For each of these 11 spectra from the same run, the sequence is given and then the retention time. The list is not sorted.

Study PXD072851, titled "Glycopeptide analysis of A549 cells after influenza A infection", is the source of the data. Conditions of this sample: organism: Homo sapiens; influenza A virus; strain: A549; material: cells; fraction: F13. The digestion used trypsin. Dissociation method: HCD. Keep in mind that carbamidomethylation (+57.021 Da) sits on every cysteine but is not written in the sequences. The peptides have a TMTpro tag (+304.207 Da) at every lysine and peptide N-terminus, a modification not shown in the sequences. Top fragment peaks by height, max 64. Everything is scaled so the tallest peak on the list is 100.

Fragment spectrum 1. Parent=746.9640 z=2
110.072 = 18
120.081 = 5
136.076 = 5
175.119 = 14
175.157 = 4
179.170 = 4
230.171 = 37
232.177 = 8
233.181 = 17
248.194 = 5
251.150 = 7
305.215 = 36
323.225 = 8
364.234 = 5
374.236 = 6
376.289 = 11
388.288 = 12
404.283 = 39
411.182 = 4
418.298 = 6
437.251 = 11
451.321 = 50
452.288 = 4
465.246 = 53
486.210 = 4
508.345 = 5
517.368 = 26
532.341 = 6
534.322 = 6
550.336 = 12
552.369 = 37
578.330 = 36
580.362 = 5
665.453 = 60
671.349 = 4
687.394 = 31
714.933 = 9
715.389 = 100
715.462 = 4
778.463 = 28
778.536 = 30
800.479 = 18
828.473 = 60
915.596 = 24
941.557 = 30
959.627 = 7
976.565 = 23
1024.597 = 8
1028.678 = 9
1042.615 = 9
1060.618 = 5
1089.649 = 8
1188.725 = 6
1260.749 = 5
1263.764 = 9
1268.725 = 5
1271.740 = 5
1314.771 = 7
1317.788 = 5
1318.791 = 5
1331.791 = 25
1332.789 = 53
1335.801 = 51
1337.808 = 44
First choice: CLHILTK
Reliability: 99%
Labelled peaks: 451.321 y_1, 552.369 y_2, 665.453 y_3, 778.536 y_4, 915.596 y_5, 1028.678 y_6, 465.246 b_1, 578.330 b_2, 715.389 b_3, 828.473 b_4, 941.557 b_5, 1042.615 b_6, 1024.597 b_6-H2O, 437.251 a_1, 550.336 a_2, 687.394 a_3, 800.479 a_4, 251.150 LH internal, 364.234 LHI internal, 110.072 Imm-H, 305.215 cleaved tag
Elution time: 60.5 minutes

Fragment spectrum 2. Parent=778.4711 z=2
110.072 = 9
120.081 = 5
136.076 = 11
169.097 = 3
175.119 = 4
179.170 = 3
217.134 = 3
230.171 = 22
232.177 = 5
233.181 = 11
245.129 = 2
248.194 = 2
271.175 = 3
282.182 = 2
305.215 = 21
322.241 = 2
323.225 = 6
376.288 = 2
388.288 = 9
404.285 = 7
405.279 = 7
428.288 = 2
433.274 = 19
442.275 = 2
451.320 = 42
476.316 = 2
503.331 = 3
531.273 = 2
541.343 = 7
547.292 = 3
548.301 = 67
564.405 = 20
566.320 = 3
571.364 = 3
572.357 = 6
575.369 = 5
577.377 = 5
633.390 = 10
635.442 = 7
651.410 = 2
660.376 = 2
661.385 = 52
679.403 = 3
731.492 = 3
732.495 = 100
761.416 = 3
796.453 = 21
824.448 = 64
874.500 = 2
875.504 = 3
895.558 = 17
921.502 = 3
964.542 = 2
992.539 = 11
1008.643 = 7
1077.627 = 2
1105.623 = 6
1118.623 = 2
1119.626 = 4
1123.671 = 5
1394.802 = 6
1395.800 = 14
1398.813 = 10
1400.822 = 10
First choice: QDLYPALK
Reliability: 99%
Labelled peaks: 451.320 y_1, 564.405 y_2, 635.442 y_3, 732.495 y_4, 895.558 y_5, 1008.643 y_6, 1123.671 y_7, 433.274 b_1, 548.301 b_2, 661.385 b_3, 824.448 b_4, 921.502 b_5, 992.539 b_6, 1105.623 b_7, 531.273 b_2-NH3, 405.279 a_1, 633.390 a_3, 796.453 a_4, 964.542 a_6, 1077.627 a_7, 169.097 PA internal, 282.182 PAL internal, 136.076 Imm-Y, 305.215 cleaved tag
Elution time: 67.3 minutes

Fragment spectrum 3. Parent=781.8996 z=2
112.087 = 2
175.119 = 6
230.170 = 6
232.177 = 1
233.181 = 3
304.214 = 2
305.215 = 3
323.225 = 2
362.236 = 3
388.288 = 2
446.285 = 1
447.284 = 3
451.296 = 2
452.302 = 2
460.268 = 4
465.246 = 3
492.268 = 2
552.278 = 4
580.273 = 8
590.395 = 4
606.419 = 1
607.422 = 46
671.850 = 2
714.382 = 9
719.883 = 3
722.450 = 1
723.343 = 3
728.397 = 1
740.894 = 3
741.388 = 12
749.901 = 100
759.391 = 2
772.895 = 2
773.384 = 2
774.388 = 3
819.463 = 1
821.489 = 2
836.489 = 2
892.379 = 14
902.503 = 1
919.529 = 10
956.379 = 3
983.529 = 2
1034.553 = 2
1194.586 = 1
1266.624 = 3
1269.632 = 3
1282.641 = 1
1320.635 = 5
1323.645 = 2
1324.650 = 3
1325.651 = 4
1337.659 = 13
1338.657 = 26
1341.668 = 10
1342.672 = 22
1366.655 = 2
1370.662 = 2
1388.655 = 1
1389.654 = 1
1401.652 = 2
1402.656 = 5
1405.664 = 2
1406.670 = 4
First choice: CDM[Oxidation]NDKR
Reliability: 99%
Labelled peaks: 175.119 y_1, 607.422 y_2, 722.450 y_3, 836.489 y_4, 983.529 y_5, 492.268 y_5(2+), 465.246 b_1, 580.273 b_2, 956.379 b_5, 590.395 y_2-NH3, 819.463 y_4-NH3, 919.529 y_5-CH4SO, 460.268 y_5-CH4SO(2+), 1034.553 y_6-CH4SO, 892.379 b_5-CH4SO, 1370.662 b_6-H2O, 552.278 a_2, 749.901 p-CH4SO(2+), 772.895 p-H2O(2+), 773.384 p-NH3(2+), 112.087 Imm-R-NH3, 305.215 cleaved tag
Elution time: 15.1 minutes

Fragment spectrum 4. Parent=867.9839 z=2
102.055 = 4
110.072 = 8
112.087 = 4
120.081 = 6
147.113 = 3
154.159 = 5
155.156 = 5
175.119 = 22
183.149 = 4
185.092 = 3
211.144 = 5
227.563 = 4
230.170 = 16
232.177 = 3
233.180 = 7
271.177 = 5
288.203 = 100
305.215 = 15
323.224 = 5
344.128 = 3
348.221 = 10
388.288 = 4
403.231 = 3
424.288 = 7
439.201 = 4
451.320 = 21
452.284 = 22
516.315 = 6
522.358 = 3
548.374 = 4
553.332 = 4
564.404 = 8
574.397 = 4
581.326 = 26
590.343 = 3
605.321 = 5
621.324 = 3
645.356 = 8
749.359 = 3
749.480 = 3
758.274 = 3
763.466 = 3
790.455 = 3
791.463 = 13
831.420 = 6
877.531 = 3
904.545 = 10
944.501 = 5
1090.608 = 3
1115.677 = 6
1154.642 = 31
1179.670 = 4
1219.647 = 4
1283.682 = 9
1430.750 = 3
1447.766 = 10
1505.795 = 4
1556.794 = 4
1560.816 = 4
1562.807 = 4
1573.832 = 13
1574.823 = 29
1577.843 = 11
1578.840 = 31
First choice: FEPLLGEELDLR
Reliability: 99%
Labelled peaks: 175.119 y_1, 288.203 y_2, 403.231 y_3, 516.315 y_4, 645.356 y_5, 831.420 y_7, 944.501 y_8, 1154.642 y_10, 1283.682 y_11, 452.284 b_1, 581.326 b_2, 791.463 b_4, 904.545 b_5, 1090.608 b_7, 1219.647 b_8, 1447.766 b_10, 271.177 y_2-NH3, 424.288 a_1, 553.332 a_2, 763.466 a_4, 183.149 PL-CO internal, 211.144 PL internal, 102.055 Imm-E, 112.087 Imm-R-NH3, 120.081 Imm-F, 305.215 cleaved tag
Elution time: 112.0 minutes

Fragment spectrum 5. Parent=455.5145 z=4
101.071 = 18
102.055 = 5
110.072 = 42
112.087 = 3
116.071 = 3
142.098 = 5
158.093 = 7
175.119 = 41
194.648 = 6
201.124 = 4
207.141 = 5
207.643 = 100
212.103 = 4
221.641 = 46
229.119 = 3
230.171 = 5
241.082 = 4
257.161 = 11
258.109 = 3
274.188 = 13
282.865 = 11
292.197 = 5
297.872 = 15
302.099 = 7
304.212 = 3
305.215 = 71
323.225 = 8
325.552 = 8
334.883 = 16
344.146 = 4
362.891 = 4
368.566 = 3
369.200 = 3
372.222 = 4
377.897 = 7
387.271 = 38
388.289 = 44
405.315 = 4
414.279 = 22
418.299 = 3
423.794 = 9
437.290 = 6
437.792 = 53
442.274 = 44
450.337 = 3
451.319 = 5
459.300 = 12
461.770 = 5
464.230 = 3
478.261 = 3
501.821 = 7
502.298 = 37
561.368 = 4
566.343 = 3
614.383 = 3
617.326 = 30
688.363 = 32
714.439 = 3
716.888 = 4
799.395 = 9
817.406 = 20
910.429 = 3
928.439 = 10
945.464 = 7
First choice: HKQEADDIVR
Reliability: 99%
Labelled peaks: 175.119 y_1, 274.188 y_2, 387.271 y_3, 502.298 y_4, 617.326 y_5, 688.363 y_6, 817.406 y_7, 945.464 y_8, 442.274 b_1, 221.641 b_1(2+), 437.792 b_2(2+), 292.197 b_2(3+), 501.821 b_3(2+), 334.883 b_3(3+), 566.343 b_4(2+), 377.897 b_4(3+), 716.888 b_7(2+), 478.261 b_7(3+), 158.093 y_1-NH3, 257.161 y_2-NH3, 799.395 y_7-H2O, 928.439 y_8-NH3, 464.230 y_8-H2O(2+), 414.279 a_1, 201.124 DI-CO internal, 229.119 DI internal, 258.109 QE internal, 302.099 ADD internal, 344.146 DDI internal, 561.368 KQ internal, 101.071 Imm-Q, 102.055 Imm-E, 110.072 Imm-H, 112.087 Imm-R-NH3, 305.215 cleaved tag
Elution time: 21.6 minutes

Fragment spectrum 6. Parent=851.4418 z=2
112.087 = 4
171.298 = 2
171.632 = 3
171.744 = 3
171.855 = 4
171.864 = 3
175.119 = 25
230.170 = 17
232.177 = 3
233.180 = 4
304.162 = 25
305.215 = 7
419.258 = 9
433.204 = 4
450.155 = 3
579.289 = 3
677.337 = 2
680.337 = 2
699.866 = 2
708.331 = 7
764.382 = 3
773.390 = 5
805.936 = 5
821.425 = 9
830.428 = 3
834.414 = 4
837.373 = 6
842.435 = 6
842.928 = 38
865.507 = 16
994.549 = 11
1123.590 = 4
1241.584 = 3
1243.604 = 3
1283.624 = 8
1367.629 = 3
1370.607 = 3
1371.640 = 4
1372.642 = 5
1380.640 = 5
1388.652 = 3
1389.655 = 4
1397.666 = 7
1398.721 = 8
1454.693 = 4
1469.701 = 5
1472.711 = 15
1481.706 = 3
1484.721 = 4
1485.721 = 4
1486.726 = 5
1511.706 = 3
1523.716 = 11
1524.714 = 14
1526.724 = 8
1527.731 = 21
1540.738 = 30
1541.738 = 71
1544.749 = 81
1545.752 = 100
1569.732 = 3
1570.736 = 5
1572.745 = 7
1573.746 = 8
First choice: NCEEKEER
Reliability: 99%
Labelled peaks: 175.119 y_1, 304.162 y_2, 433.204 y_3, 865.507 y_4, 994.549 y_5, 1123.590 y_6, 1283.624 y_7, 419.258 b_1, 579.289 b_2, 708.331 b_3, 837.373 b_4, 1398.721 b_6, 699.866 b_6(2+), 764.382 b_7(2+), 680.337 a_3, 842.435 p-H2O(2+), 842.928 p-NH3(2+), 112.087 Imm-R-NH3, 305.215 cleaved tag
Elution time: 16.3 minutes

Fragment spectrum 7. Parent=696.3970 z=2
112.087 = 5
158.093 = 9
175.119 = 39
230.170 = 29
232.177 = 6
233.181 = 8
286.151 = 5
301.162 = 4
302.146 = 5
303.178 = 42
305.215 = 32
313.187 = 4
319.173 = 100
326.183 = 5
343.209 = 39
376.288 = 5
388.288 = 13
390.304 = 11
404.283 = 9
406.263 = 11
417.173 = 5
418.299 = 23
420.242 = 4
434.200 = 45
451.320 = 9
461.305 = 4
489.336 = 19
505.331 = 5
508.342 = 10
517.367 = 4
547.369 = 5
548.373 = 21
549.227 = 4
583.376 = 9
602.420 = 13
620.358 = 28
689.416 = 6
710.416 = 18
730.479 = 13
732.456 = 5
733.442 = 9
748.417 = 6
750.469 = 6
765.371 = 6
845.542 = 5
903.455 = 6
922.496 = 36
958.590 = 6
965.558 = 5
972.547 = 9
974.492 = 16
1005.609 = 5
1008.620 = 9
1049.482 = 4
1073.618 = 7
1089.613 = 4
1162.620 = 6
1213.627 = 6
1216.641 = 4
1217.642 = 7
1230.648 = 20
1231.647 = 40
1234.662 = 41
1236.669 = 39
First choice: IALQLDDGSR
Reliability: 99%
Labelled peaks: 175.119 y_1, 319.173 y_3, 434.200 y_4, 549.227 y_5, 903.455 y_8, 974.492 y_9, 418.299 b_1, 489.336 b_2, 602.420 b_3, 730.479 b_4, 958.590 b_6, 1073.618 b_7, 158.093 y_1-NH3, 301.162 y_3-H2O, 302.146 y_3-NH3, 417.173 y_4-NH3, 390.304 a_1, 313.187 ALQ internal, 112.087 Imm-R-NH3, 305.215 cleaved tag
Elution time: 65.2 minutes

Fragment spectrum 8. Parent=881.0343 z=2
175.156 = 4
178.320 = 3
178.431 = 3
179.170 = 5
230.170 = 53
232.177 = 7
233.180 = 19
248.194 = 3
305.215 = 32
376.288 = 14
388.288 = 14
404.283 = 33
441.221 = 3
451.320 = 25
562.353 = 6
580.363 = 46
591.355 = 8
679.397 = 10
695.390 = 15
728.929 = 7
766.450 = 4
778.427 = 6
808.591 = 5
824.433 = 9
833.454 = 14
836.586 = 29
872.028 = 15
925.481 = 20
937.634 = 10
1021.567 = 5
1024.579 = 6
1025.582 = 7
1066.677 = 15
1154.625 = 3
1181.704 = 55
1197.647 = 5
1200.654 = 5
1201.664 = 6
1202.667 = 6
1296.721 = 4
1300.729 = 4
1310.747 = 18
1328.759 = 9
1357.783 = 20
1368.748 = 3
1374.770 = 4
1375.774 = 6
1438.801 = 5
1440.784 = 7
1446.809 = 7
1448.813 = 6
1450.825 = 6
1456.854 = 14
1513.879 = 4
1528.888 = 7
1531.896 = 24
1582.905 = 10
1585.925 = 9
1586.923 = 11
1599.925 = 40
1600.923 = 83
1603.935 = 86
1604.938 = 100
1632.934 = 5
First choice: VKTEDEK
Reliability: 99%
Labelled peaks: 451.320 y_1, 580.363 y_2, 695.390 y_3, 824.433 y_4, 925.481 y_5, 1357.783 y_6, 679.397 y_6(2+), 404.283 b_1, 836.586 b_2, 937.634 b_3, 1066.677 b_4, 1181.704 b_5, 591.355 b_5(2+), 1310.747 b_6, 562.353 y_2-H2O, 376.288 a_1, 808.591 a_2, 872.028 p-H2O(2+), 778.427 KTED internal, 305.215 cleaved tag
Elution time: 27.1 minutes

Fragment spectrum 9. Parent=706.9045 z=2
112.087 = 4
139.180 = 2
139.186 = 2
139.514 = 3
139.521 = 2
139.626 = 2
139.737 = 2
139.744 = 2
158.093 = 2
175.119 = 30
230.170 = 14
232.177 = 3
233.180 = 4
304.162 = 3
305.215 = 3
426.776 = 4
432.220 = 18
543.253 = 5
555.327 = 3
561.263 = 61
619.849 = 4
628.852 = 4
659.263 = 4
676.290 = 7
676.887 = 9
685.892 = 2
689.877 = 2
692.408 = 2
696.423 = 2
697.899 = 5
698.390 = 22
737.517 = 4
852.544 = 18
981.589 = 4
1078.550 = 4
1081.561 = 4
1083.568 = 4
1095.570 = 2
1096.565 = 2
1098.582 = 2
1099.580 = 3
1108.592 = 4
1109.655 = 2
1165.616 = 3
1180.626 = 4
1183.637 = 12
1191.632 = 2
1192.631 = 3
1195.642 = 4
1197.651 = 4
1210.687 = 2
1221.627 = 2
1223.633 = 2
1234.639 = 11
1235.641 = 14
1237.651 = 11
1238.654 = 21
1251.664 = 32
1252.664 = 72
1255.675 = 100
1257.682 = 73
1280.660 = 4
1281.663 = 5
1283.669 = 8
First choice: KDEAGER
Reliability: 98%
Labelled peaks: 175.119 y_1, 304.162 y_2, 432.220 y_4, 561.263 y_5, 676.290 y_6, 737.517 b_1, 852.544 b_2, 981.589 b_3, 1109.655 b_5, 555.327 b_5(2+), 619.849 b_6(2+), 158.093 y_1-NH3, 543.253 y_5-H2O, 659.263 y_6-NH3, 697.899 p-H2O(2+), 698.390 p-NH3(2+), 112.087 Imm-R-NH3, 305.215 cleaved tag
Elution time: 15.6 minutes

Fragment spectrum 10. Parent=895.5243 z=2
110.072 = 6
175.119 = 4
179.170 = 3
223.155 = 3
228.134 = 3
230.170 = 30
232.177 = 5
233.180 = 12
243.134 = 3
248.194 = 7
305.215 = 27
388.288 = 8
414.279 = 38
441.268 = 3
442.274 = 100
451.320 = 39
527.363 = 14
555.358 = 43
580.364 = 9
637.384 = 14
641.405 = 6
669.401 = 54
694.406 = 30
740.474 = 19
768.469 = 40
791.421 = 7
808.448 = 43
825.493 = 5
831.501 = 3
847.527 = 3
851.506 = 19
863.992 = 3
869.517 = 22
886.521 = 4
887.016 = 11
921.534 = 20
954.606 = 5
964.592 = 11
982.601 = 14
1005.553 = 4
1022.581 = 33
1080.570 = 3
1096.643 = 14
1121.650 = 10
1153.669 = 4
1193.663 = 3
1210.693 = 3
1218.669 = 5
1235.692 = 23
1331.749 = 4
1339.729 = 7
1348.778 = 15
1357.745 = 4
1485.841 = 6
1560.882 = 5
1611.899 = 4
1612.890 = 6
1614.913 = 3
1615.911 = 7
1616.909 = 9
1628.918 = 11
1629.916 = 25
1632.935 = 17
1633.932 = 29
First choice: HINVTINGGEK
Reliability: 99%
Labelled peaks: 451.320 y_1, 580.364 y_2, 637.384 y_3, 694.406 y_4, 808.448 y_5, 921.534 y_6, 1022.581 y_7, 1121.650 y_8, 1235.692 y_9, 1348.778 y_10, 442.274 b_1, 555.358 b_2, 669.401 b_3, 768.469 b_4, 869.517 b_5, 982.601 b_6, 1096.643 b_7, 1153.669 b_8, 1210.693 b_9, 1339.729 b_10, 791.421 y_5-NH3, 1005.553 y_7-NH3, 1218.669 y_9-NH3, 1331.749 y_10-NH3, 851.506 b_5-H2O, 964.592 b_6-H2O, 1193.663 b_9-NH3, 414.279 a_1, 527.363 a_2, 641.405 a_3, 740.474 a_4, 954.606 a_6, 886.521 p-H2O(2+), 887.016 p-NH3(2+), 228.134 IN internal, 110.072 Imm-H, 305.215 cleaved tag
Elution time: 46.3 minutes

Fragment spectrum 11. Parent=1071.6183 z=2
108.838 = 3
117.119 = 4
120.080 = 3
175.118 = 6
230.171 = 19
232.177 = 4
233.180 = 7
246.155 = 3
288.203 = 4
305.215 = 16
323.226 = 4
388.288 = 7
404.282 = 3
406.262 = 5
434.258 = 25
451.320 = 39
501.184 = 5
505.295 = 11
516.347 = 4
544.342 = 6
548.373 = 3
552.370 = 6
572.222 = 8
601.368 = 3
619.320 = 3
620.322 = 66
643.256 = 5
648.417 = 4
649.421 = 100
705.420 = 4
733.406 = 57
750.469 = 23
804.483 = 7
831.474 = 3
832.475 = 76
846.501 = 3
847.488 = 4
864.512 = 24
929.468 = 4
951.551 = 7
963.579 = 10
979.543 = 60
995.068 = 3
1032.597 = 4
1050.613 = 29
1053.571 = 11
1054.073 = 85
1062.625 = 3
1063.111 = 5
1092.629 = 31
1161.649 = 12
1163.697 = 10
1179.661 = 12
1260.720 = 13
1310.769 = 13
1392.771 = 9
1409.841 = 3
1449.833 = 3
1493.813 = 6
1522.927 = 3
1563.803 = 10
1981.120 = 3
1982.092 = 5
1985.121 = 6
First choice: EADLVFISVNTPTK
Reliability: 99%
Labelled peaks: 451.320 y_1, 552.370 y_2, 649.421 y_3, 750.469 y_4, 864.512 y_5, 963.579 y_6, 1050.613 y_7, 1163.697 y_8, 1310.769 y_9, 1409.841 y_10, 705.420 y_10(2+), 1522.927 y_11, 434.258 b_1, 505.295 b_2, 620.322 b_3, 733.406 b_4, 832.475 b_5, 979.543 b_6, 1092.629 b_7, 1179.661 b_8, 1392.771 b_10, 1493.813 b_11, 846.501 y_5-H2O, 847.488 y_5-NH3, 1032.597 y_7-H2O, 1161.649 b_8-H2O, 1260.720 b_9-H2O, 406.262 a_1, 804.483 a_5, 951.551 a_6, 1062.625 p-H2O(2+), 1063.111 p-NH3(2+), 120.080 Imm-F, 305.215 cleaved tag
Elution time: 100.1 minutes